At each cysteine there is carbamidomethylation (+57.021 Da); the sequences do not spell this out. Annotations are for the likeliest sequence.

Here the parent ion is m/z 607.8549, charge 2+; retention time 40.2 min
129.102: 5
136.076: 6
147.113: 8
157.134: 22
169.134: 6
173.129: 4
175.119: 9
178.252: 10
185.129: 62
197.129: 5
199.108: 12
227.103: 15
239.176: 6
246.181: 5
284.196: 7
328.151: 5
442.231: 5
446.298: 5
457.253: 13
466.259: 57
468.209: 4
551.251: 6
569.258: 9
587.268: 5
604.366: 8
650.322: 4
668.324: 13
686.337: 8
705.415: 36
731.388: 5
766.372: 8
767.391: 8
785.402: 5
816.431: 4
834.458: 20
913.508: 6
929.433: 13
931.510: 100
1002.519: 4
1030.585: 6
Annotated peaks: 147.113 = y1 | 246.181 = y2 | 446.298 = y4 | 604.366 = y6 | 705.415 = y7 | 834.458 = y8 | 931.510 = y9 | 466.259 = y9++ | 1030.585 = y10 | 185.129 = b2 | 284.196 = b3 | 129.102 = y1-H2O | 913.508 = y9-H2O | 457.253 = y9-H2O++ | 157.134 = a2 | 169.134 = internal VP-CO | 197.129 = internal VP | 199.108 = internal PE-CO | 227.103 = internal PE | 328.151 = internal PET | 587.268 = internal PETGTT
Hits:
1) LAVPETGTTVVK (prob. 99%)
Chemical formula: C54H95N13O18
Calculated monoisotopic mass: 1213.6918 Da
Matched intensity: 76%
Backbone bonds with an ion: 8 of 11
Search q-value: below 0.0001
Neutral mass: 1213.695 Da

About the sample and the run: Sample source (organism): Moorella thermoacetica ATCC 39073. Proteins were subjected to digestion with trypsin. The mass spectrometer used was Orbitrap Fusion Lumos, with HCD as the fragmentation method.